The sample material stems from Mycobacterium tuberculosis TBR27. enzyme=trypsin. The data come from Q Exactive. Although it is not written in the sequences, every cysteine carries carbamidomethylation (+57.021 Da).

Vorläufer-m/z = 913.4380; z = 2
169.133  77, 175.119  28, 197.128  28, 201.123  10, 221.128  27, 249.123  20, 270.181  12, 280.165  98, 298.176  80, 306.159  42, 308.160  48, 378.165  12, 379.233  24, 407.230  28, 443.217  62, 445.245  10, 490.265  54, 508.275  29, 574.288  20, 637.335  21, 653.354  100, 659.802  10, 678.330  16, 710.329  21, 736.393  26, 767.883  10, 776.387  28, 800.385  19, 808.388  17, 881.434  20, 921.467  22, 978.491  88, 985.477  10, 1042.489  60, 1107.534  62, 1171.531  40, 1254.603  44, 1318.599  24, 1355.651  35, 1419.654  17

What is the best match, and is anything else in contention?
[Gln->pyro-Glu]-QVPVTFEGGQM[Oxidation]PIHMR - firm

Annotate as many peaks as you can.
169.13 internal-VP-CO, 175.12 y1, 197.13 internal-VP, 201.12 internal-VT, 221.13 internal-TF-CO, 249.12 internal-TF, 280.17 a3, 298.18 internal-PVT, 306.16 y2, 308.16 b3, 378.17 internal-TFE, 379.23 a4, 407.23 b4, 443.22 y3, 445.25 internal-PVTF, 490.27 b5-H2O, 508.28 b5, 574.29 internal-PVTFE, 637.34 b6-H2O, 653.35 y5, 659.80 y11(2+), 678.33 y12-CH4SO(2+), 710.33 y12(2+), 736.39 y6-CH4SO, 776.39 y14-CH4SO(2+), 800.39 y6, 808.39 y14(2+), 881.43 precursor-CH4SO(2+), 921.47 y8-CH4SO, 978.49 y9-CH4SO, 985.48 y8, 1042.49 y9, 1107.53 y10-CH4SO, 1171.53 y10, 1254.60 y11-CH4SO, 1318.60 y11, 1355.65 y12-CH4SO, 1419.65 y12

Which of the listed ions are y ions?
y1, y2, y3, y5, y6, y8, y9, y10, y11, y12 and y14.

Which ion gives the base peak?
m/z 653.354 = y5; the last 5 residues (PIHMR), charge 1+.

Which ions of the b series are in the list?
b3, b4 and b5.

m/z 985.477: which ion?
The identity of the m/z 985.477 peak is y8: the last 8 residues (GQMPIHMR), charge 1+.